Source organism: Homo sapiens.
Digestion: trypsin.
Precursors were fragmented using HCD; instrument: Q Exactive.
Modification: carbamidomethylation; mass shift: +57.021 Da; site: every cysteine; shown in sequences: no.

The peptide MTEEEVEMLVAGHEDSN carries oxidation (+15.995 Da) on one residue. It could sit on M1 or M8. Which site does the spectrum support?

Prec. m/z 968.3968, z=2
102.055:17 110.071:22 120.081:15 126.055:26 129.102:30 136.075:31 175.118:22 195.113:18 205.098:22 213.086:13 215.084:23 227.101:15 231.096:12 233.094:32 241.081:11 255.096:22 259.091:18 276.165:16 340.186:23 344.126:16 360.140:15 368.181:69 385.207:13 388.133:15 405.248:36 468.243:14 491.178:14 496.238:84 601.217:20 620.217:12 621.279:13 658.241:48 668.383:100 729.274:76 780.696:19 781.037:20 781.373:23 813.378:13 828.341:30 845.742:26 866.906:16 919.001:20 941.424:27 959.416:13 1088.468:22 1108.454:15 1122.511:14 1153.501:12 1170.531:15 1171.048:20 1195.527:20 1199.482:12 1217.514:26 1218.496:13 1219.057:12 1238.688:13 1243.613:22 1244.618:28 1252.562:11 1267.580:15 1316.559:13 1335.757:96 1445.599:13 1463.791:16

The site that agrees with b2 at 233.094, y10 at 1088.468 and y11 at 1217.514 is M8 and not M1. MTEEEVEM[Oxidation]LVAGHEDSN, modified at M8.

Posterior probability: 99%
Explained peaks: 102.055 immonium E; 110.071 immonium H; 205.098 a2; 215.084 b2-H2O; 233.094 b2; 344.126 b3-H2O; 360.140 internal TEE; 388.133 internal EEE; 491.178 b4; 601.217 y5; 620.217 b5; 658.241 y6; 729.274 y7; 828.341 y8; 941.424 y9; 1088.468 y10; 1108.454 b9; 1153.501 y11-CH4SO; 1199.482 y11-H2O; 1217.514 y11; 1316.559 y12; 1445.599 y13